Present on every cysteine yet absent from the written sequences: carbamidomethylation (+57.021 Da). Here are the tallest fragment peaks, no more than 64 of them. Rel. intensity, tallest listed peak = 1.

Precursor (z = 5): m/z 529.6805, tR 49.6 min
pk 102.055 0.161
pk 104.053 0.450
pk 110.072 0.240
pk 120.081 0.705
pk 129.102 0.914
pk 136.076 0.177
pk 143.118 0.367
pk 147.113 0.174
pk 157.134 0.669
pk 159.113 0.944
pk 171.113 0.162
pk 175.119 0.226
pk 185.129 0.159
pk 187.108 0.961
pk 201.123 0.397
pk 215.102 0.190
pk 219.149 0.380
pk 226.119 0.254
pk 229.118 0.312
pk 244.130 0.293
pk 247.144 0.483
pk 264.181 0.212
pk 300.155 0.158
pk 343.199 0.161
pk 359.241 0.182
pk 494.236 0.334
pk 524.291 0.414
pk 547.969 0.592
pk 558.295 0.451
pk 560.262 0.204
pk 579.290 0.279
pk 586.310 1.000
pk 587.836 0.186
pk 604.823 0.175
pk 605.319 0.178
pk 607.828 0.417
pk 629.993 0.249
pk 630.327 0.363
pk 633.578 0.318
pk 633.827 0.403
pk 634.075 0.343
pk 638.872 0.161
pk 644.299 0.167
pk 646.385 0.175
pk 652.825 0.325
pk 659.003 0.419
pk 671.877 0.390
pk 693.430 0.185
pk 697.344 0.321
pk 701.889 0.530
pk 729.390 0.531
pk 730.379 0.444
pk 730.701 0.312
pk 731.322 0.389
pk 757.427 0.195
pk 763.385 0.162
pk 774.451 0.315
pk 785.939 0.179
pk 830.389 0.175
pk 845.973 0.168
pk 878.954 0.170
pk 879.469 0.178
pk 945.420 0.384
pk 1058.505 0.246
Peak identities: y1 +R = 175.119; y3 +AL = 359.241; y9++ = 558.295; y10++ +V = 607.828; y11++ +K = 671.877; y12++ +D = 729.390; y13++ +L = 785.939; y13+++ = 524.291; y14+++ +A = 547.969; y16+++ +MD = 629.993; y17+++ +S = 659.003; y18+++ +D = 697.344; y20+++ +VV = 763.385; b2 +LD = 229.118; b16++ = 878.954; b16+++ = 586.310; a2 = 201.123; int DAL = 300.155; int DKV = 343.199; E immonium = 102.055; M immonium = 104.053; y16+++ isotope = 630.327
Call: LDKVVDSMDALDKVVQEREDALR
How sure: confident
Next best: n/a
Modified residues: none | Molecular formula: C111H190N32O40S | Backbone bonds with an ion: 14 of 22 | Residues the ladder does not order: L1-D2, M8-D9, V15-Q16, E17-D20, A21-L22

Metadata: Species: Homo sapiens. Sample details: strain: HEK293T; medium: DMEM with 10% fetal calf serum and 2 mM glutamine; method: Q Exactive, HCD, label-free. Digested with trypsin. Fragmented by HCD.